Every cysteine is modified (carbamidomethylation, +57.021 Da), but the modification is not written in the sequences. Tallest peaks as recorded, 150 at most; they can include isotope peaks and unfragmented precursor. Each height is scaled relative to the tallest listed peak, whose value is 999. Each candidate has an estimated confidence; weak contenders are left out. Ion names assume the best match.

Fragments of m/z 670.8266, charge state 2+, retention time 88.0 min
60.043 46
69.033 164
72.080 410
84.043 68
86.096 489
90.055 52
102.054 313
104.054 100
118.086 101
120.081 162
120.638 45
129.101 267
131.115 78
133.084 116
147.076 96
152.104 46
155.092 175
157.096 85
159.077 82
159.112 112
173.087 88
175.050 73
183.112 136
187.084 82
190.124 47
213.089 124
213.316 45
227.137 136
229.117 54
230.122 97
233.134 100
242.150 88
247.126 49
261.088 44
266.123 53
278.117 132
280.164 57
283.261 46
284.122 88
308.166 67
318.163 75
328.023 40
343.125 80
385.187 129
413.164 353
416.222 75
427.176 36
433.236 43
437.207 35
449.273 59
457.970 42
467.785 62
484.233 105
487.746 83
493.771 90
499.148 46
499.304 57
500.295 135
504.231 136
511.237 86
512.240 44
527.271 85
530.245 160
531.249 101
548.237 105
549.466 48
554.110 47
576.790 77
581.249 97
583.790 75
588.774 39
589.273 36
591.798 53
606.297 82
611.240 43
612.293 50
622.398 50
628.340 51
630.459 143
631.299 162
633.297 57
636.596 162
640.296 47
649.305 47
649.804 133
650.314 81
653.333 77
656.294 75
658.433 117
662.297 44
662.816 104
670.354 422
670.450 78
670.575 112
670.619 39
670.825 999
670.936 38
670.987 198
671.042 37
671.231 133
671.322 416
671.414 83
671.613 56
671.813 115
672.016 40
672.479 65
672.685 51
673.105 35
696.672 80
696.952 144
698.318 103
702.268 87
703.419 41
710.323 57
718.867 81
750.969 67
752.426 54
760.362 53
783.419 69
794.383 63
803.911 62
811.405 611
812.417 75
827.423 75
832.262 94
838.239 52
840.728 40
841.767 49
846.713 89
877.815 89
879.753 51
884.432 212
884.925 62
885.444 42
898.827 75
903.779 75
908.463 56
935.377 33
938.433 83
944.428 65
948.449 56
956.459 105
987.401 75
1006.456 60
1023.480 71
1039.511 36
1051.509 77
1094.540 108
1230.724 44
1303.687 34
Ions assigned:
* 72.080 = imm V
* 84.043 = imm E-H2O
* 86.096 = imm L/I
* 102.054 = imm E
* 118.086 = y1
* 120.081 = imm F
* 129.101 = a1
* 157.096 = b1
* 229.117 = y2-H2O
* 247.126 = y2
* 284.122 = int(PDA)
* 318.163 = y3
* 413.164 = int(PDAE)
* 530.245 = y5
* 531.249 = y5 isotope
* 612.293 = b10 2+
* 670.825 = precursor 2+
* 698.318 = b5
* 794.383 = b6-NH3
* 811.405 = b6
* 908.463 = b7
* 1006.456 = b8-NH3
* 1023.480 = b8
* 1094.540 = b9
Likeliest peptide: (+43.01)-LFEHQLPDAEV - likely, 75%
Neutral mass: 1339.639 Da

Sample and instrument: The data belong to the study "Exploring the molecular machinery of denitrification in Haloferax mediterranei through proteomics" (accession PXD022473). Organism(s): Haloferax mediterranei ATCC 33500. Sample details: strain: R-4 (ATCC 33500); material: membrane fraction (detergent micelles); genotype: wild type; treatment: anaerobic with 50 mM nitrate (denitrifying); time: 6 days anaerobic incubation; medium: 20% salt water with 0.5% yeast extract; extract: Triton X-100 solubilised membrane proteins; method: reversed-phase peptide LC, positive ESI QTOF, Auto MS/MS. The enzyme used for digestion was trypsin. Fragmentation by CID.